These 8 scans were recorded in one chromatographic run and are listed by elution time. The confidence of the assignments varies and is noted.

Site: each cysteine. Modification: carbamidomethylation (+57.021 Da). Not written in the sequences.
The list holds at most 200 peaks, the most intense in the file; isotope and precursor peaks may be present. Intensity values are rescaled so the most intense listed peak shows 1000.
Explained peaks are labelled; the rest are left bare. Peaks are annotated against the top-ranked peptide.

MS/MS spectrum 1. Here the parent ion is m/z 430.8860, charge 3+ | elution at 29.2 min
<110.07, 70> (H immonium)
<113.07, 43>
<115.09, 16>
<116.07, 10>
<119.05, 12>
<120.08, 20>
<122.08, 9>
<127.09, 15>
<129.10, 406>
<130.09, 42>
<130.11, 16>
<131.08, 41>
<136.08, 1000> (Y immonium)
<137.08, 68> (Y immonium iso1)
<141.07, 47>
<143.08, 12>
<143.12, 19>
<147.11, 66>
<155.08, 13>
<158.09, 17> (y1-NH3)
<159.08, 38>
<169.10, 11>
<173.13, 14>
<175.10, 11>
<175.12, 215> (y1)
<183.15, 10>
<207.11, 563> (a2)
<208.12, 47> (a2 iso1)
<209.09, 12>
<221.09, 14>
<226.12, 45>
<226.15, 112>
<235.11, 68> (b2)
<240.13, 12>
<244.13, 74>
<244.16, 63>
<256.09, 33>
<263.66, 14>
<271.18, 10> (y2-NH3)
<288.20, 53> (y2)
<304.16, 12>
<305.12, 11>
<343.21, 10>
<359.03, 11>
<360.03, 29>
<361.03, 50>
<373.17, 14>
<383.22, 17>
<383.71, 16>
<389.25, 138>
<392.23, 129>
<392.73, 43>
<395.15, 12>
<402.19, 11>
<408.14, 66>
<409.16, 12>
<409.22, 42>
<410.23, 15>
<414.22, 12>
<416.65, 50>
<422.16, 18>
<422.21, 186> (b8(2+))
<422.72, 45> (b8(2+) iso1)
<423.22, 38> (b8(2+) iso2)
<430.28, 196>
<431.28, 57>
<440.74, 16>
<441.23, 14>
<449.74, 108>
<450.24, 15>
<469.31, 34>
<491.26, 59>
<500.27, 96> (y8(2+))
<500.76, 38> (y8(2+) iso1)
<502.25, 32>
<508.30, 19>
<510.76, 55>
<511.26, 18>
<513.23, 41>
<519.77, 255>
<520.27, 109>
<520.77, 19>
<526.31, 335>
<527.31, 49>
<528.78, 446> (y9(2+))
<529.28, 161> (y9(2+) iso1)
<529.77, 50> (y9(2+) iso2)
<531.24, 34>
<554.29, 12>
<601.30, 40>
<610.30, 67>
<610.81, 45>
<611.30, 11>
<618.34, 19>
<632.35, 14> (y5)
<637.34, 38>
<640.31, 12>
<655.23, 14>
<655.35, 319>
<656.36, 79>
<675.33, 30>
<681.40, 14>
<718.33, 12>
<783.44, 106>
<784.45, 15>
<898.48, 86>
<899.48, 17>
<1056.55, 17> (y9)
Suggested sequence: YAGVHMLACLR
Assignment confidence: 60%
Precursor neutral mass: 1289.636 Da

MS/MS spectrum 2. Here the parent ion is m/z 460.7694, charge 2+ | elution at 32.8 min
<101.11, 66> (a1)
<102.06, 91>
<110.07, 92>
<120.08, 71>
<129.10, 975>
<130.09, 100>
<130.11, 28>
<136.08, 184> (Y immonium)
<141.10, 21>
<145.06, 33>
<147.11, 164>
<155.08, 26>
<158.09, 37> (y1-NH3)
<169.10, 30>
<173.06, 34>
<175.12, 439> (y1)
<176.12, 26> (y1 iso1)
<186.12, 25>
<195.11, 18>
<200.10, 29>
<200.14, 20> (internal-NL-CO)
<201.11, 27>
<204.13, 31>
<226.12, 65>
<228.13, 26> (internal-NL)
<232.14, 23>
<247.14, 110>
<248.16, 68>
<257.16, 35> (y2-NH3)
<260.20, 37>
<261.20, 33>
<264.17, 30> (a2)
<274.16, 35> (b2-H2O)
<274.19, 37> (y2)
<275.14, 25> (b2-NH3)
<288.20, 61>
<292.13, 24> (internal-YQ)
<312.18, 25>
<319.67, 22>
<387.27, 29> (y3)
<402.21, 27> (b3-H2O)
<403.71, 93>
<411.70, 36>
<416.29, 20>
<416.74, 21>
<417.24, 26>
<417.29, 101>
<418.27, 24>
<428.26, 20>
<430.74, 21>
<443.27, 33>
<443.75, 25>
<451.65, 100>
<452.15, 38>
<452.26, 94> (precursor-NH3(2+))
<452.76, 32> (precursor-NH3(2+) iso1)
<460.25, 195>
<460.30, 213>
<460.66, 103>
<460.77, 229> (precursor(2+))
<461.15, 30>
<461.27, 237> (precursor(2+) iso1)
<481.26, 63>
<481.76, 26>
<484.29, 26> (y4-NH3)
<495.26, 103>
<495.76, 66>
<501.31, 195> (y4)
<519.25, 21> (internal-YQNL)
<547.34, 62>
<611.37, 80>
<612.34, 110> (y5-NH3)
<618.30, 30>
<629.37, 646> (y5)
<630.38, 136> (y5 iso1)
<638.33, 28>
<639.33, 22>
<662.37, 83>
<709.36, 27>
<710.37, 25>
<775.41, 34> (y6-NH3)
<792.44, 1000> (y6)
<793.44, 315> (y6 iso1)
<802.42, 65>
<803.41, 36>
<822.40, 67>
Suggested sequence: KYQNLVR
Assignment confidence: 98%
PTMs: none | Intensity explained: 50% | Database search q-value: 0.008 | Precursor neutral mass: 919.524 Da

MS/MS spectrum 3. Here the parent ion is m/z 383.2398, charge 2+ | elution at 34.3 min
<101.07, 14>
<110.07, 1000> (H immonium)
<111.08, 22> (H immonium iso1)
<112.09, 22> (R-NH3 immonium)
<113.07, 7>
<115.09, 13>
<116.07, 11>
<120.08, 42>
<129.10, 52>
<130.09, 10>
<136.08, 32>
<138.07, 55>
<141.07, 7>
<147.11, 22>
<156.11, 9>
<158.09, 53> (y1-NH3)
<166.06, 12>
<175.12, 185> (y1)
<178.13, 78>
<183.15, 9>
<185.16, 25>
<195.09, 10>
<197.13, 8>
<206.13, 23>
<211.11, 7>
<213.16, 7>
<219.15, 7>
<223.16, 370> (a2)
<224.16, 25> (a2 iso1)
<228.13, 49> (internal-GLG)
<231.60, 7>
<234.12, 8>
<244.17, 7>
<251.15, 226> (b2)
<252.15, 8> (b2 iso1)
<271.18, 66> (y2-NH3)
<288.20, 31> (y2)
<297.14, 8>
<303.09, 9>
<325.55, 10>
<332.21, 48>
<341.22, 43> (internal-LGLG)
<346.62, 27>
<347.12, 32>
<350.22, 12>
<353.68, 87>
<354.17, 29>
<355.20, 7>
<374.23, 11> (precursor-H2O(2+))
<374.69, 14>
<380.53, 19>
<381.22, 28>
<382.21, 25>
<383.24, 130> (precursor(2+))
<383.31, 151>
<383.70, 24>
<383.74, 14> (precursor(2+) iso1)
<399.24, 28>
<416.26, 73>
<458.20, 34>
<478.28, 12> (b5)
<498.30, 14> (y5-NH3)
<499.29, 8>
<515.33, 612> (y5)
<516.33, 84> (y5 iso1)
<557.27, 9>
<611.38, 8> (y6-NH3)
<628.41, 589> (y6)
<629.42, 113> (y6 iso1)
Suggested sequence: HLGLGLR
Assignment confidence: 35%
Also possible: HIGIGLR, 30%
Precursor neutral mass: 764.465 Da

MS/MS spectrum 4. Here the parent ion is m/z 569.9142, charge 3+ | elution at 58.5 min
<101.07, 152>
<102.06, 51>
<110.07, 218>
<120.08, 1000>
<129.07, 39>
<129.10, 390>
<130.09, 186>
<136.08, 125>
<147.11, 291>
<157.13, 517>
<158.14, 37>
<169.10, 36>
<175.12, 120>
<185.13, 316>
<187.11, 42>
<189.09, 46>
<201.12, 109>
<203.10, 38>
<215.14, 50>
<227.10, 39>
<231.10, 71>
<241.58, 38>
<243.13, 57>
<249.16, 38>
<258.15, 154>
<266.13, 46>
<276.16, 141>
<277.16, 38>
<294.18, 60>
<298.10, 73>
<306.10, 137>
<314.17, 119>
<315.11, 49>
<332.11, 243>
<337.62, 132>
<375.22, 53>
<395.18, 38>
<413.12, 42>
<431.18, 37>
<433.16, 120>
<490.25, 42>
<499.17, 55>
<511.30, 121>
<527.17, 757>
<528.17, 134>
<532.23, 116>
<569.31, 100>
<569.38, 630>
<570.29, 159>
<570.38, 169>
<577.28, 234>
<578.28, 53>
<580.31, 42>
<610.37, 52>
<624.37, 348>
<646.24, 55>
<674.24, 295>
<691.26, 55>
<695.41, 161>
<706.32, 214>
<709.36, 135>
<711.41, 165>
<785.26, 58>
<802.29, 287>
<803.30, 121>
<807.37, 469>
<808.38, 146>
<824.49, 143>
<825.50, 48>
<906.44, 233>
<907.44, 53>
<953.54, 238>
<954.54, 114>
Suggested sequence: unassigned
Precursor neutral mass: 1706.721 Da

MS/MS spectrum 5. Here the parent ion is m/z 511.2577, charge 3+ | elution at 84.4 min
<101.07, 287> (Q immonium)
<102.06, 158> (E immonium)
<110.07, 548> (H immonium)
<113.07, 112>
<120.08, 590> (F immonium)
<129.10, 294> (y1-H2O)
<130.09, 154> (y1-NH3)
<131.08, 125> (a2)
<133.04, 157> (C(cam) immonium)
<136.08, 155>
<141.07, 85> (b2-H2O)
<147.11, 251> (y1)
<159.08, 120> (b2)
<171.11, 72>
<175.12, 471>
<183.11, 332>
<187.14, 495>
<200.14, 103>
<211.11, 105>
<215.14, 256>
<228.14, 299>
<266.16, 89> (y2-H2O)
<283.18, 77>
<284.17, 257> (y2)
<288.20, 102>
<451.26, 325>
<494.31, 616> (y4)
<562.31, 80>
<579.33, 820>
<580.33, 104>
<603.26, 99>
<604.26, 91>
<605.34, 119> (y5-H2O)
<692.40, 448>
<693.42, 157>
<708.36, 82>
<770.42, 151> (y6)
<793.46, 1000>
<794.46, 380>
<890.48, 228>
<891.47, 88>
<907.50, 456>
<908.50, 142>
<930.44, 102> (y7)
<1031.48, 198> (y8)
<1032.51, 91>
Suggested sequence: GTQTITCFEPLHK
Assignment confidence: 98%
PTMs: only the fixed ones | Intensity explained: 38% | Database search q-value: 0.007 | Precursor neutral mass: 1530.751 Da
Further peaks fit a co-eluting peptide: INTLQYIR, charge 2, m/z 510.79; its peaks: y1 175.12, b2 228.14, y2 288.20, y3 451.26, y4 579.33, y6 793.46, y7 907.50

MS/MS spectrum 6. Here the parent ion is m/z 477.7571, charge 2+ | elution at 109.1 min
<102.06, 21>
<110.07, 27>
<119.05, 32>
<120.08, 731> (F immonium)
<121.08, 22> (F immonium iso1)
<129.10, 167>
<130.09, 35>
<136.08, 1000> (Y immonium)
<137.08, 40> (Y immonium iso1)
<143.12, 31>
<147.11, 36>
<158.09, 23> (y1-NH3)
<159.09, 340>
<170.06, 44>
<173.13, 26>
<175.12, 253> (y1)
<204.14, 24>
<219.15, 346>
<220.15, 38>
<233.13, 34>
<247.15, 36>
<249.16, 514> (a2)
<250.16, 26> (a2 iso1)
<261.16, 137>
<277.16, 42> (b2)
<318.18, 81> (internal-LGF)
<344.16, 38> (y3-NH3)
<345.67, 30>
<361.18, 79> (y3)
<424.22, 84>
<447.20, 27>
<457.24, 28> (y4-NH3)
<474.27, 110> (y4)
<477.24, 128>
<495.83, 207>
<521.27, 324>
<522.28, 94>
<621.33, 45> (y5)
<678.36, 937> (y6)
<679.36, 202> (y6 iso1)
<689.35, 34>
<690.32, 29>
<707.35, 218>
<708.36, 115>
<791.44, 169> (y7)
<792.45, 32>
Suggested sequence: YLGFLADR
Assignment confidence: 95%
PTMs: none | Intensity explained: 62% | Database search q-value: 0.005 | Precursor neutral mass: 953.500 Da

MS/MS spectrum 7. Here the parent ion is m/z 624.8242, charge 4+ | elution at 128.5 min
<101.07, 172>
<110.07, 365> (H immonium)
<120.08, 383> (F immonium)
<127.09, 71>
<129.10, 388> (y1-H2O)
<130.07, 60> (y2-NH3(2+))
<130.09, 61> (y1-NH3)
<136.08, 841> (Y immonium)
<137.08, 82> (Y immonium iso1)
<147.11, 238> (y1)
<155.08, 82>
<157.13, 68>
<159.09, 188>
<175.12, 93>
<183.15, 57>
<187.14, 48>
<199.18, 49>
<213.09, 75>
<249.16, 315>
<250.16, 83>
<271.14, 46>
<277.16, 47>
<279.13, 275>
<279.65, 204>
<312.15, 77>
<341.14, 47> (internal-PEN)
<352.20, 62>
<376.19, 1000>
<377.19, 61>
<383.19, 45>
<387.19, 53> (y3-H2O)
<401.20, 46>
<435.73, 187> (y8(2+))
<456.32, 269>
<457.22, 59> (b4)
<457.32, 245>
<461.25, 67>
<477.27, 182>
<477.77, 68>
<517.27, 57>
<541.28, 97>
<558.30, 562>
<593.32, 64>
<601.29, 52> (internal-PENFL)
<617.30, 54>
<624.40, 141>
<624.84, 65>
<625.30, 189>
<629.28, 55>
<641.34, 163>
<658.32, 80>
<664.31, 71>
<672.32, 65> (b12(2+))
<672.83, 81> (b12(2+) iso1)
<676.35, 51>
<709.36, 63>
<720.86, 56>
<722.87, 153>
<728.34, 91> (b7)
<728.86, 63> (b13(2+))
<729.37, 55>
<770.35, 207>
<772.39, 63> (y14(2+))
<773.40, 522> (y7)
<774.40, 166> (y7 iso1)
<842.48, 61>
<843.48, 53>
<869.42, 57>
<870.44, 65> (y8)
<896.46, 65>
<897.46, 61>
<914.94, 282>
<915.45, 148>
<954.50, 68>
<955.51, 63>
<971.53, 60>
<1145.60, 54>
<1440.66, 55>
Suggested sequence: GYVHGDVKPENFLLGPIGTPEEK
Assignment confidence: 90%
PTMs: none | Intensity explained: 35% | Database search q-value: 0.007 | Precursor neutral mass: 2495.268 Da

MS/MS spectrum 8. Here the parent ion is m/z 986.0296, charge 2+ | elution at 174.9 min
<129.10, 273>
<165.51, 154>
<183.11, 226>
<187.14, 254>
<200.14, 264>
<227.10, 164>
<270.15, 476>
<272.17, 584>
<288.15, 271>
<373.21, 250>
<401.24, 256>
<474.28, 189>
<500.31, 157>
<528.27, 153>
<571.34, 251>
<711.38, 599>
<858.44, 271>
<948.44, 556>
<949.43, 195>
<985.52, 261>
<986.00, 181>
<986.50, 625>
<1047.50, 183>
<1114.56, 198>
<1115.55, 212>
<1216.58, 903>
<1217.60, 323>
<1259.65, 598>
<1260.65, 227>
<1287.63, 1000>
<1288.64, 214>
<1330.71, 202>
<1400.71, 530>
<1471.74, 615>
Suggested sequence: not identified
Precursor neutral mass: 1970.045 Da

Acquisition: The proteins were cleaved with trypsin. Instrument: Q Exactive.